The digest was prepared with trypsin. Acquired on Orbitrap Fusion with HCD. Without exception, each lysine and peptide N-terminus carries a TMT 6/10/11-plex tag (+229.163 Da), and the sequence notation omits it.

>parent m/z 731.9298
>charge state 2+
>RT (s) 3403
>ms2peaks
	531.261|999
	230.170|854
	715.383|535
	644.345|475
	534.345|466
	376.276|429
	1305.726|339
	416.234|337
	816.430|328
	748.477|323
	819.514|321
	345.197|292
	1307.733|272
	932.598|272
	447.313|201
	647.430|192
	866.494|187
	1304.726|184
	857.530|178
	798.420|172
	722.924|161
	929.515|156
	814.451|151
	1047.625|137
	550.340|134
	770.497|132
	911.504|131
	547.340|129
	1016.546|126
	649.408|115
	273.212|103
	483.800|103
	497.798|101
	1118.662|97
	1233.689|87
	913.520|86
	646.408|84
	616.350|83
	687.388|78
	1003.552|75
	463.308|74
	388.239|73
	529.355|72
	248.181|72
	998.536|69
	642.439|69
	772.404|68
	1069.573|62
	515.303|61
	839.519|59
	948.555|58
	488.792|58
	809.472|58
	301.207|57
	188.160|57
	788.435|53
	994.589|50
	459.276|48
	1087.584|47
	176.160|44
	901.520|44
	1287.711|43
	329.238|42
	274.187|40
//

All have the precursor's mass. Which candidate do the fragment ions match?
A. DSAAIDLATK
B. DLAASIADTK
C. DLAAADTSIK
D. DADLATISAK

D
Match counts for b and y ions: 5 for A, 5 for B, 4 for C and 18 for D.

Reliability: 0.99
Ion assignments: 230.17 (tag ion), 345.20 (b1), 376.28 (y1), 388.24 (a2), 416.23 (b2), 447.31 (y2), 531.26 (b3), 534.35 (y3), 616.35 (a4), 644.35 (b4), 647.43 (y4), 687.39 (a5), 715.38 (b5), 722.92 (prec-18^2), 748.48 (y5), 788.44 (a6), 798.42 (b6-18), 816.43 (b6), 819.51 (y6), 901.52 (a7), 911.50 (b7-18), 929.52 (b7), 932.60 (y7), 998.54 (b8-18), 1016.55 (b8), 1047.63 (y8), 1069.57 (b9-18), 1087.58 (b9), 1118.66 (y9)